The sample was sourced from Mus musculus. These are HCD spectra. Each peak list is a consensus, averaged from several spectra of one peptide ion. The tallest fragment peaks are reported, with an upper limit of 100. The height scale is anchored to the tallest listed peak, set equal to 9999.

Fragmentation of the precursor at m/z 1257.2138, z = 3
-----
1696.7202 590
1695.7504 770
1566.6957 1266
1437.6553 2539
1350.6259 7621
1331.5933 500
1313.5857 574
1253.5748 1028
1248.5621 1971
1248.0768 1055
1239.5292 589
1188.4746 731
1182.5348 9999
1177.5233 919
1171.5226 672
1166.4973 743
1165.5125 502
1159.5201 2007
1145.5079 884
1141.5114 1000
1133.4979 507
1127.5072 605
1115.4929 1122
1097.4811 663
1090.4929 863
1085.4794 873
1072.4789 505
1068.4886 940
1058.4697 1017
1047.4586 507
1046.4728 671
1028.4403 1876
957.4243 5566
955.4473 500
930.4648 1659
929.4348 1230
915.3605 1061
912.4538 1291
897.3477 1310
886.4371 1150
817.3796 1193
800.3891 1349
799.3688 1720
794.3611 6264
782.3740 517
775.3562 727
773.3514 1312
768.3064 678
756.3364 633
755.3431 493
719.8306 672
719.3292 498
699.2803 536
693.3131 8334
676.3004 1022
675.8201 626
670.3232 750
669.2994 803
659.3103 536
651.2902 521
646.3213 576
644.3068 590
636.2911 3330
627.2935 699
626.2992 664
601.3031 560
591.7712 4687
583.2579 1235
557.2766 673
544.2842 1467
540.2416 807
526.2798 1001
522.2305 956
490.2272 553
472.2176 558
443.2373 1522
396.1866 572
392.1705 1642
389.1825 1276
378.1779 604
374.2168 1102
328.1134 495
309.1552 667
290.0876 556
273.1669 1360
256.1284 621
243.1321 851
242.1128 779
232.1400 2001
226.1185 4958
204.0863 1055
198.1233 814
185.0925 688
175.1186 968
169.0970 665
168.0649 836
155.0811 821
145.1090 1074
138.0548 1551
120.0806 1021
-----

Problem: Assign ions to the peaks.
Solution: 175.1186: y1 +R | 232.1400: y2 +G | 392.1705: y3 +C(cam) | 636.2911: y5 +PF | 693.3131: y6 +G | 794.3611: y7 +T | 957.4243: y8 +Y | 1085.4794: y9 +Q | 1182.5348: y10 +P | 591.7712: y10^2 | 1253.5748: y11 +A | 627.2935: y11^2 | 1350.6259: y12 +P | 675.8201: y12^2 | 1437.6553: y13 +S | 719.3292: y13^2 | 1566.6957: y14 +E | 1695.7504: y15 +E | 1248.0768: y24^2 | 1166.4973: y33^3 | 273.1669: b1 +(itraq4)-Q | 374.2168: b2 +T | 699.2803: b5 +S(ph)TG | 915.3605: b7 +SE | 1028.4403: b8 +L | 1188.4746: b9 +C(cam) | 1165.5125: y10-NH3 | 583.2579: y10-NH3^2 | 443.2373: b3-H3PO4 | 544.2842: b4-H3PO4 | 601.3031: b5-H3PO4 | 768.3064: b6-H2O | 817.3796: b7-H3PO4 | 897.3477: b7-H2O | 930.4648: b8-H3PO4 | 1090.4929: b9-H3PO4 | 1177.5233: b10-H3PO4 | 1331.5933: b12-H3PO4 | 155.0811: internal-PG | 169.0970: internal-PA | 185.0925: internal-SP | 198.1233: internal-PQ-CO | 226.1185: internal-PQ | 242.1128: internal-SPG | 243.1321: internal-EL | 256.1284: internal-SPA | 309.1552: internal-PGPG | 389.1825: internal-PQY | 396.1866: internal-PGPGS | 490.2272: internal-PQYT | 557.2766: internal-PAPQY | 644.3068: internal-PQYTGP | 120.0806: F immonium | 145.1090: cleaved tag | 719.8306: y13^2 iso1 | 1248.5621: y24^2 iso1

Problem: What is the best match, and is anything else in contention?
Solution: (itraq4)-QTS(ph)TGSELC(cam)SPGPGSGSFLEESPAPQYTGPFC(cam)GR
How sure: very likely, 85%
Not ruled out: (itraq4)-QTST(ph)GSELC(cam)SPGPGSGSFLEESPAPQYTGPFC(cam)GR (long shot, 10%)
The doubt is over which residue is modified.